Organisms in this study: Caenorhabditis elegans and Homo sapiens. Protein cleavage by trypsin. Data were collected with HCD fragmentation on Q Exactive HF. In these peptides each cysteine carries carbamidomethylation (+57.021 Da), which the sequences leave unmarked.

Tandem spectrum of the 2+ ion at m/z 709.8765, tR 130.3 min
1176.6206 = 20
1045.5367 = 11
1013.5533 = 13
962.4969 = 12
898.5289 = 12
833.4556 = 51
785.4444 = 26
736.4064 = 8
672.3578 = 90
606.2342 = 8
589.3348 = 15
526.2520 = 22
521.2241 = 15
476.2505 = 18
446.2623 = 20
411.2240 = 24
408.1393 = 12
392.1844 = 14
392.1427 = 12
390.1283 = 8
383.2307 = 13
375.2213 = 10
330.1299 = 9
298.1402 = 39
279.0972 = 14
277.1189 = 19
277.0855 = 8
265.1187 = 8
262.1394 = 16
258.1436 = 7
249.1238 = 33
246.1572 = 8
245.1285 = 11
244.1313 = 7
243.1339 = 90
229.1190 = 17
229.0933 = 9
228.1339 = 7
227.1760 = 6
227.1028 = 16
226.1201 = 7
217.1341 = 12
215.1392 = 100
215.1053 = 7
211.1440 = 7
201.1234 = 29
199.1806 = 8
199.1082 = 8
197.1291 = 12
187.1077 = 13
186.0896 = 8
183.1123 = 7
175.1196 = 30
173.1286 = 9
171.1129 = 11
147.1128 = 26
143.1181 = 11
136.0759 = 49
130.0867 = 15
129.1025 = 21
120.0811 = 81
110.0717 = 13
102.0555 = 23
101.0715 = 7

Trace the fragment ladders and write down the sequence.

The precursor is at m/z 709.8765, its charge is 2+, and its neutral mass is 1417.738 Da.

y series, read from the C-terminus, beginning at water plus a proton (19.018):
y1 147.1128: +128.0950 = K
y2 262.1394: +115.0266 = D
y3 375.2213: +113.0819 = L/I
y4 446.2623: +71.0410 = A
y6 672.3578: +226.0955 = a gap consistent with E + P
y7 785.4444: +113.0866 = L/I
y8 898.5289: +113.0845 = L/I
y9 1013.5533: +115.0244 = D
y10 1176.6206: +163.0673 = Y
Beyond the last y ion, up to the whole peptide (MH+): 242.13 = a gap consistent with E + L/I, or K + N

The b ladder begins at 1.007 (a proton) and is read from the N-terminus:
b2 243.1339: +242.1266 = a gap consistent with E + L/I, or K + N
b4 521.2241: +278.0902 = a gap consistent with D + Y, or F + M, or M + M(+15.99)

So far the sequence reads {242.1266}YDLL{226.0955}ALDK, with masses in place of the unread parts. L stands for leucine or isoleucine, which have the same mass.

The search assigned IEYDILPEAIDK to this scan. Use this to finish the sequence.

242.1266: IE, 242.127 by calculation
226.0955: PE, 226.095 by calculation
Total: 1417.734 Da calculated, 1417.738 Da from the precursor.

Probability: 0.99
Matched peaks:
215.1392	a2
672.3578	y6
243.1339	b2
136.0759	immonium Y
298.1402	int(PEA)
201.1234	int(DI-CO)
147.1128	y1
785.4444	y7
411.2240	int(LPEA)
102.0555	immonium E
526.2520	int(PEAID)
129.1025	y1-H2O
446.2623	y4
1176.6206	y10
229.1190	int(DI)
262.1394	y2
227.1028	int(PE)
130.0867	y1-NH3
521.2241	b4
279.0972	int(YD)
392.1844	int(YDI)
1013.5533	y9
898.5289	y8
408.1393	int(EYD)
375.2213	y3
390.1283	int(EYD-H2O)
199.1082	int(PE-CO)
199.1806	int(IL-CO)
244.1313	y2-H2O
211.1440	int(LP)
227.1760	int(IL)
Probable second peptide in the scan: FEDVDINNAM(ox)EPFLTAER, 3+, precursor 709.66. Ions: y1 175.1196, b2 277.1189, b3 392.1427, y4 476.2505, y5 589.3348, y7 833.4556, y8 962.4969